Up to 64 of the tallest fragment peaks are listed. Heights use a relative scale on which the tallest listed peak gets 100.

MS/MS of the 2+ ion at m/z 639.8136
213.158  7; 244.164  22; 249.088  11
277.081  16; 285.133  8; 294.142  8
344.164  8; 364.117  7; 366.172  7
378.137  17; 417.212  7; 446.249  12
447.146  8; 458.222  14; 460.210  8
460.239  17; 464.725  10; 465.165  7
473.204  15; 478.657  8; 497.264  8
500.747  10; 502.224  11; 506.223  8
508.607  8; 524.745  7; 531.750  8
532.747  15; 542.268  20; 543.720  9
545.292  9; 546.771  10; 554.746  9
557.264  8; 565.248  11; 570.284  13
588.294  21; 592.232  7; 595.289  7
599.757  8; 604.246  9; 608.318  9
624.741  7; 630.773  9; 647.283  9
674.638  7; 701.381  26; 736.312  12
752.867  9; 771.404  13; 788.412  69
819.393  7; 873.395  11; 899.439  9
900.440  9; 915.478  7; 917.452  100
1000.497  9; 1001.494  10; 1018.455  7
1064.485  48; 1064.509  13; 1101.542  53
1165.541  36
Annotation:
y2: 244.164
int. TM[Oxidation]: 249.088
b3-18: 344.164
int. M[Oxidation]ES: 364.117
int. ESLQ: 458.222
y4: 460.239
int. TM[Oxidation]ES: 465.165
b4-18: 473.204
y9-64(2+): 500.747
y9(2+): 532.747
y5-18: 570.284
y5: 588.294
y6: 701.381
y7: 788.412
b7: 819.393
y8-18: 899.439
y8-17: 900.440
y8: 917.452
y9: 1064.485
y10-64: 1101.542
y10: 1165.541
Candidate: LTM[Oxidation]ESLQSEPK
Match confidence: 99%
Modifications: oxidation on M3
Formula: C53H91N13O21S
Precursor error: -3.7 ppm
Explained intensity: 56%
Bond coverage: 8 of 10
Neutral mass: 1277.613 Da
Order not fixed by the main ion series: S8-E9, P10-K11

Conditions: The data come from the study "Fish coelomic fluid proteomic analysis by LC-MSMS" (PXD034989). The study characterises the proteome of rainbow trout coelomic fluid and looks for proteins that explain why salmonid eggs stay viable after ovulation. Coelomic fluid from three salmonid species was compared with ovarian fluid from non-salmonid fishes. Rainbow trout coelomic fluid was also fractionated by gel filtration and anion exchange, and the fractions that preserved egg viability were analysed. The digest was prepared with trypsin. The instrument used was timsTOF Pro.